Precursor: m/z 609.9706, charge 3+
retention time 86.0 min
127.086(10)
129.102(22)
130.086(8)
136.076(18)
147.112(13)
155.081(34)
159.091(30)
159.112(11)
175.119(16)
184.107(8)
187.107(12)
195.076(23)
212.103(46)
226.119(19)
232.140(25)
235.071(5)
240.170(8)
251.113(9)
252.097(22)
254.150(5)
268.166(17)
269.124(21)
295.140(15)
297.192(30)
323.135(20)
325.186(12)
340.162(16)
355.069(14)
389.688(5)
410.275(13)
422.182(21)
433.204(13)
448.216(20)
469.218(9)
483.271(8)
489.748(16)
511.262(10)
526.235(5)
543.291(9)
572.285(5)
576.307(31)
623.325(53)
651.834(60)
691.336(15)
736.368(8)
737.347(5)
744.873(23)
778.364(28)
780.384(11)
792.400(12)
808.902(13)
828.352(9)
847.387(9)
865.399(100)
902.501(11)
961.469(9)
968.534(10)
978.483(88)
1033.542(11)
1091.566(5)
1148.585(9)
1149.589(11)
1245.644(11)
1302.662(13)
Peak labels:
  175.119 y1
  232.140 y2
  448.216 y4
  576.307 y5
  691.336 y6
  778.364 y7
  389.688 y7++
  865.399 y8
  433.204 y8++
  978.483 y9
  489.748 y9++
  1091.566 y10
  1148.585 y11
  1245.644 y12
  623.325 y12++
  1302.662 y13
  651.834 y13++
  744.873 y14++
  808.902 y16++
  212.103 b2
  269.124 b3
  340.162 b4
  526.235 b5
  847.387 y8-H2O
  736.368 y14-NH3++
  195.076 b2-NH3
  251.113 b3-H2O
  252.097 b3-NH3
  323.135 b4-NH3
  184.107 a2
  127.086 internal PG-CO
  155.081 internal PG
  226.119 internal PGA
  268.166 internal PGI
  325.186 internal GPGI
  469.218 internal PGAWG
  159.091 immonium W
  1149.589 y11 M+1
Peptide candidates:
1. NPGAWGPGIISSDKSEGR (confident, 99%)
Mods: none | Calculated monoisotopic mass: 1826.8911 Da | Mass error: -0.6 ppm | Bonds covered: 15 of 17 | Precursor neutral mass: 1826.890 Da

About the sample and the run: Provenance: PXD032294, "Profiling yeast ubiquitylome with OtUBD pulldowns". Derived from Saccharomyces cerevisiae. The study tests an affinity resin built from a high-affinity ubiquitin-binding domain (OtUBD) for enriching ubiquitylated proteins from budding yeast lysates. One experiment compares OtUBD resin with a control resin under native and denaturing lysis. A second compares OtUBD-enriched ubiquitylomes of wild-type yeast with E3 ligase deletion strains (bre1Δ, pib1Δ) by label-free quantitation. Conditions of this sample: material: whole cell lysate, affinity pulldown eluate; medium: YPD; time: mid-exponential phase. Protein digestion was performed with trypsin. Measured on Q Exactive.